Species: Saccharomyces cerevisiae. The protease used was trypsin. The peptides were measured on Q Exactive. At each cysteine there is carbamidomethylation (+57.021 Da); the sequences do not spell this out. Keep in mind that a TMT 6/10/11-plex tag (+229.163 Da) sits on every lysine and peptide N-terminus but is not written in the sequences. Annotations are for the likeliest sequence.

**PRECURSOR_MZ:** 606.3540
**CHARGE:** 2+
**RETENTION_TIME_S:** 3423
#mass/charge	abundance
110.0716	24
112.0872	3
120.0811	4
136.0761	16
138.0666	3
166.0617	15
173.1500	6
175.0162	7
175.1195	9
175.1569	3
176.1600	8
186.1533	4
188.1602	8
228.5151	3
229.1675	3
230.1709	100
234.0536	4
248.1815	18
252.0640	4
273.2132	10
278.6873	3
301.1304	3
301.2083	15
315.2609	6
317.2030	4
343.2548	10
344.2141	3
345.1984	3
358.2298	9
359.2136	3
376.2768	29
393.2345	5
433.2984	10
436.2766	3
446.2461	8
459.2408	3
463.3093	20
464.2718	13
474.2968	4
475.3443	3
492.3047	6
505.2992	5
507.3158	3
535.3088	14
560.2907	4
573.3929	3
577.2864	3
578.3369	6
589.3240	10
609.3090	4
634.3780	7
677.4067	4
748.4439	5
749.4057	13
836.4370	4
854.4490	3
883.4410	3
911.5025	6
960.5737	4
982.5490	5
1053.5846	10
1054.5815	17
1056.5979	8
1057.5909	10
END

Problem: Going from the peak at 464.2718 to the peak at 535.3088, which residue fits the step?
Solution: The interval measures 71.0370 and matches alanine (A), residue mass 71.0371.

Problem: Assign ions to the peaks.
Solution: 376.2768 = y1+ +K; 463.3093 = y2+ +S; 578.3369 = y3+ +D; 677.4067 = y4+ +V; 748.4439 = y5+ +A; 911.5025 = y6+ +Y; 301.2083 = b1+ +A; 464.2718 = b2+ +Y; 535.3088 = b3+ +A; 634.3780 = b4+ +V; 749.4057 = b5+ +D; 836.4370 = b6+ +S; 273.2132 = a1+; 436.2766 = a2+; 507.3158 = a3+; 136.0761 = imm(Y); 230.1709 = whole tag

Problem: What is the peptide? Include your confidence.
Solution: AYAVDSK, probability 0.99

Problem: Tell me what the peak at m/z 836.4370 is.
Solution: The peak at m/z 836.4370 is the ion b6+, which here means the first 6 residues (AYAVDS), charge 1+.

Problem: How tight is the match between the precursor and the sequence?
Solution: Error in ppm: -2.4 (calculated m/z 606.3554).